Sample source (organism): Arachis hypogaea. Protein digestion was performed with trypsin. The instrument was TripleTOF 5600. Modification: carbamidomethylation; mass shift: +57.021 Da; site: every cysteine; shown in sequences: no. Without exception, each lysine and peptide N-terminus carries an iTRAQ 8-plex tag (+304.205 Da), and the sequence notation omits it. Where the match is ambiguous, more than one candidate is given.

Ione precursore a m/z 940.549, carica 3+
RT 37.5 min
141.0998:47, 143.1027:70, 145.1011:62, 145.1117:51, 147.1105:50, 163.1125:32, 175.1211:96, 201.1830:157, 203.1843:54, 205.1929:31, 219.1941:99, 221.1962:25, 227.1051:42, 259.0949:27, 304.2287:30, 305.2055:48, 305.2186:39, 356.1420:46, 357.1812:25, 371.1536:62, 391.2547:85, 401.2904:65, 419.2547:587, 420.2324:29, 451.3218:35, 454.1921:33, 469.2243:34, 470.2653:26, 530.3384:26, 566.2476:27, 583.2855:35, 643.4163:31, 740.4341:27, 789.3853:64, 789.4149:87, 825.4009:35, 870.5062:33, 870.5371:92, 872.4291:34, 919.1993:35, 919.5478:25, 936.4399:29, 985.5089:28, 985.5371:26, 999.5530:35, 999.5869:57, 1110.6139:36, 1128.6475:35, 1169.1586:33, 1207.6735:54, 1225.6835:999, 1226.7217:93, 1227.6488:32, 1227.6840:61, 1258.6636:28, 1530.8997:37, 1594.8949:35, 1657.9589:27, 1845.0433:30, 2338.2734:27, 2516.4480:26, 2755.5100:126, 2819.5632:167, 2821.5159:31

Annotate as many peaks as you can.
175.1211 = y1, 401.2904 = y3, 530.3384 = y4, 643.4163 = y5, 870.5371 = y7, 999.5869 = y8, 1128.6475 = y9, 1225.6835 = y10, 1657.9589 = y11, 419.2547 = b1, 789.4149 = b5, 936.4399 = b6, 1594.8949 = b9, 740.4341 = y6-NH3, 1110.6139 = y9-H2O, 1207.6735 = y10-H2O, 391.2547 = a1, 919.1993 = precursor-CH4SO+++, 227.1051 = int. PE, 259.0949 = int. EE, 357.1812 = int. ELN, 470.2653 = int. ELNL

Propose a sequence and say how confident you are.
NPSADM(ox)LLKPEELNLELIR
Estimated probability: 99%
Other possibilities: none in contention

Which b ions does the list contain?
b1, b5, b6 and b9.

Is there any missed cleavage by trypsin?
None.

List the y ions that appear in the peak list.
y1, y3, y4, y5, y7, y8, y9, y10 and y11.